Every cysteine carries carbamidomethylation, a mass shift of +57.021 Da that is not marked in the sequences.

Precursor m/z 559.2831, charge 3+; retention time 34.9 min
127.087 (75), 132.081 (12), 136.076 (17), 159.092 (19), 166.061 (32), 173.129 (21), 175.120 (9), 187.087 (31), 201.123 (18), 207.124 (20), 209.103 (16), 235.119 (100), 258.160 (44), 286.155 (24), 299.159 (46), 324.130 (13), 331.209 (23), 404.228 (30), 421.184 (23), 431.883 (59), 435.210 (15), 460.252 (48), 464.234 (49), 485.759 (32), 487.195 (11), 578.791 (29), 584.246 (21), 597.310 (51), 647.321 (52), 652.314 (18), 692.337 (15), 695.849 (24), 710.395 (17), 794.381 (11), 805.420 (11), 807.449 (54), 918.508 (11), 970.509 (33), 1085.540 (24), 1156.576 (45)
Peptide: VWPHADYPLHEVGR (prob. 99%)
Modifications: none; Theoretical neutral mass: 1674.8267 Da; Error: +0.5 ppm; Explained intensity: 78%; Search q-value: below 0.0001; From protein: Catalase (katA, Q0RKZ4); Position in protein: 289-302; Observed mass: 1674.827 Da; Stretches of unproven order: V1-W2, V12-G13
Explained peaks: y1 (175.120), y3 (331.209), y4 (460.252), y5 (597.310), y5^2 (299.159), y6 (710.395), y7 (807.449), y7^2 (404.228), y8 (970.509), y8^2 (485.759), y9 (1085.540), y10 (1156.576), y10^2 (578.791), y11^2 (647.321), y11^3 (431.883), y12^2 (695.849), y12^3 (464.234), b2 (286.155), a2 (258.160), PH-CO internal (207.124), HA internal (209.103), PH internal (235.119), HAD internal (324.130), PHAD internal (421.184), HADY internal (487.195), PHADY internal (584.246), imm. Y (136.076), imm. W (159.092)

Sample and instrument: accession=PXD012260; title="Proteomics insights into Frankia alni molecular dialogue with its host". The sample is from Frankia alni ACN14a. Sample details: strain: ACN14a. The digestion used trypsin. Data acquired on Q Exactive.